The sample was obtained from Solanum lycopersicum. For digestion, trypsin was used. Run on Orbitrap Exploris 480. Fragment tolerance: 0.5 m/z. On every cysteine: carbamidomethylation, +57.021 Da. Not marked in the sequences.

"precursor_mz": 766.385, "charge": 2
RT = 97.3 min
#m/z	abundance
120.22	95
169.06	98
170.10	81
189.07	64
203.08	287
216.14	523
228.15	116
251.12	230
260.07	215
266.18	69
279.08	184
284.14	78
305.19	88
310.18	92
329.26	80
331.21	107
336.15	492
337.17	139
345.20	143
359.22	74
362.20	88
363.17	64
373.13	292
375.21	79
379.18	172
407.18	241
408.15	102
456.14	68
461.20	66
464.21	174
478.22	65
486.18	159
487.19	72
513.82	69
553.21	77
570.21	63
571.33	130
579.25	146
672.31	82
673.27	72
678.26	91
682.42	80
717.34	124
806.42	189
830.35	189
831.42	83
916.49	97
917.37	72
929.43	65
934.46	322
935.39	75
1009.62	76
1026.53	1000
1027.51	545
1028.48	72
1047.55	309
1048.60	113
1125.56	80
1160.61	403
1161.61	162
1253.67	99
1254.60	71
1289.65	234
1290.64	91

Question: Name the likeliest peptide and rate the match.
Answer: FMGAVPVSATNFYK
Estimated probability: 99%

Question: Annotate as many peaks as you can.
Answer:
- 251.12: a2
- 279.08: b2
- 310.18: y2
- 336.15: b3
- 379.18: a4
- 407.18: b4
- 478.22: a5
- 513.82: y9++
- 553.21: y4-H2O
- 571.33: y4
- 672.31: y5
- 830.35: y7
- 831.42: y7 iso1
- 929.43: y8
- 1009.62: y9-NH3
- 1026.53: y9
- 1027.51: y9 iso1
- 1047.55: a11
- 1125.56: y10
- 1253.67: y12
- 1254.60: y12 iso1

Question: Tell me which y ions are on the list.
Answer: y2, y4, y5, y7, y8, y9, y10 and y12.